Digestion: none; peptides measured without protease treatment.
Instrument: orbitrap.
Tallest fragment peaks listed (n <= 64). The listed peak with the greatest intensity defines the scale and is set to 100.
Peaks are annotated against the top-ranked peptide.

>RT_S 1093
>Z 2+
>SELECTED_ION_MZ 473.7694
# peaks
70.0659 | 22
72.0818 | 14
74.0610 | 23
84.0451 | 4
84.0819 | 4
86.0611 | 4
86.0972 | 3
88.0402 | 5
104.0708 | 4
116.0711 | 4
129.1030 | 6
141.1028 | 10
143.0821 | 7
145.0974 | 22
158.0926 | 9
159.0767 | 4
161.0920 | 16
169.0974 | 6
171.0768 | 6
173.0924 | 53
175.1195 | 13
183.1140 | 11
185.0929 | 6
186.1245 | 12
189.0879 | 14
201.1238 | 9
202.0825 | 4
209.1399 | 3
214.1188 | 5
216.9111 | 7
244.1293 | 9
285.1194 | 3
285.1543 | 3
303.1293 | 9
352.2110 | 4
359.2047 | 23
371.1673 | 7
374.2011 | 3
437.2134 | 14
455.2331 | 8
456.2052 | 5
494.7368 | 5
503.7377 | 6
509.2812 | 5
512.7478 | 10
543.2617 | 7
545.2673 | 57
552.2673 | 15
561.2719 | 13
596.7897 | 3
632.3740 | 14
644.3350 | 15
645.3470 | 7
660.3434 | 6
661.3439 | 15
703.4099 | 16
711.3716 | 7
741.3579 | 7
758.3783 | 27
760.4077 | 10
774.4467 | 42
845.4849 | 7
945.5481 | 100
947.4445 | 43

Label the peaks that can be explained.
y1: 175.1195
y5: 632.3740
y6: 703.4099
y6++: 352.2110
y7: 774.4467
y8: 845.4849
b2: 173.0924
b3: 244.1293
y1-NH3: 158.0926
a1: 74.0610
a2: 145.0974
AAA internal: 214.1188
imm(E-H2O): 84.0451
imm(K-NH3): 84.0819
imm(L/I): 86.0972

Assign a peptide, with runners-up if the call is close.
TAAASEIKR (secure, 99%)

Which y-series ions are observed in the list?
y1, y5, y6, y7 and y8.